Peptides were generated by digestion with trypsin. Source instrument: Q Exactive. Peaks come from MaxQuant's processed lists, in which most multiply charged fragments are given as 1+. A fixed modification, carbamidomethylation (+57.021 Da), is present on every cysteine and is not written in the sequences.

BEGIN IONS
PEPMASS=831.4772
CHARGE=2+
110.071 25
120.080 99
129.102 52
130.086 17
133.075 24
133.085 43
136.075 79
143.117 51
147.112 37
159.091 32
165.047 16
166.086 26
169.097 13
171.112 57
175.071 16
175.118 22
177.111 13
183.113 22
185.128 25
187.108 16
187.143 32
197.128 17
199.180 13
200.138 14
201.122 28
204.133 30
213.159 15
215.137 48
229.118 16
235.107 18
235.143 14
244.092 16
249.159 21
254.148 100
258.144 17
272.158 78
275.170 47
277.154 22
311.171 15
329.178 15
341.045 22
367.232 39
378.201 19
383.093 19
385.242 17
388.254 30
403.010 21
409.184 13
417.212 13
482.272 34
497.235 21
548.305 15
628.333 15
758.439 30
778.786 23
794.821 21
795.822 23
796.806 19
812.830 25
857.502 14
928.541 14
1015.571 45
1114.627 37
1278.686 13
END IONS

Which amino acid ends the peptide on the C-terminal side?
Lysine (K)

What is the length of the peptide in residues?
Residues: 17.

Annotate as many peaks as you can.
147.112 [y1 +K] | 204.133 [y2 +G] | 275.170 [y3 +A] | 388.254 [y4 +I] | 758.439 [y8] | 857.502 [y9 +V] | 928.541 [y10 +A] | 1015.571 [y11 +S] | 171.112 [b2 +AV] | 272.158 [b3 +T] | 385.242 [b4 +L] | 548.305 [b5 +Y] | 129.102 [y1-H2O] | 130.086 [y1-NH3] | 187.108 [y2-NH3] | 258.144 [y3-NH3] | 254.148 [b3-H2O] | 367.232 [b4-H2O] | 143.117 [a2] | 183.113 [int(VT-H2O)] | 185.128 [int(AI)] | 187.143 [int(TL-CO)] | 197.128 [int(TL-H2O)] | 201.122 [int(VT)] | 215.137 [int(TL)] | 249.159 [int(LY-CO)] | 277.154 [int(LY)] | 329.178 [int(SAVA)] | 378.201 [int(TLY)] | 136.075 [imm. Y]

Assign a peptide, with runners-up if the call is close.
AVTLYVSAVADAIIAGK
Est. probability: 99%

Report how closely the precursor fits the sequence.
The expected m/z is 831.4773, making the error -0.1 ppm.

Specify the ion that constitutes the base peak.
m/z 254.148, ion b3-H2O, the first 3 residues (AVT), charge 1+ after loss of water.

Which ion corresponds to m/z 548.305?
The ion b5 accounts for m/z 548.305: the first 5 residues (AVTLY), charge 1+.